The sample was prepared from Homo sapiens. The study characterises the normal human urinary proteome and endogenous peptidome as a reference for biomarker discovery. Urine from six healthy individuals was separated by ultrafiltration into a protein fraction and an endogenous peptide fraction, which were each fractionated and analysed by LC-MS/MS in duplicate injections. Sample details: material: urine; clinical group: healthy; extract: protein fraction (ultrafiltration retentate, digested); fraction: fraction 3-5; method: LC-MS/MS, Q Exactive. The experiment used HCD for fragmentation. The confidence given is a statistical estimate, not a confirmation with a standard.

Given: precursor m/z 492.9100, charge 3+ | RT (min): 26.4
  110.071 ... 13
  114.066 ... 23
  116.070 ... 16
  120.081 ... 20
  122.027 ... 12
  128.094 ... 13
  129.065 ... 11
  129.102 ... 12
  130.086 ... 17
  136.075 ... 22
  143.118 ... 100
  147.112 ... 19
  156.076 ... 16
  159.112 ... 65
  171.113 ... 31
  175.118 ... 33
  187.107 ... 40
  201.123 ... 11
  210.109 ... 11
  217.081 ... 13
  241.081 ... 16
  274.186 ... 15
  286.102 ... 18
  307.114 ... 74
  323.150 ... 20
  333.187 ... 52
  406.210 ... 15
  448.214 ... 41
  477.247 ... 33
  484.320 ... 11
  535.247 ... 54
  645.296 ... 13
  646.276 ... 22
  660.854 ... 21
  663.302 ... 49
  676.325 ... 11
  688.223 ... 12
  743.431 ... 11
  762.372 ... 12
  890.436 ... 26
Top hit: GLDTSLGAVQSDTGR - very likely, 90%
Order not shown by the fragments: G1-L2, D3-L6, G7-A8, T13-G14
Peak assignments:
  175.118 y1 +R
  333.187 y3 +TG
  448.214 y4 +D
  535.247 y5 +S
  663.302 y6 +Q
  762.372 y7 +V
  890.436 y9 +GA
  171.113 b2 +GL
  645.296 y6-18
  646.276 y6-17
  323.150 y6-18^2
  143.118 a2
  129.065 internal-GA
  201.123 internal-SL
  217.081 internal-DT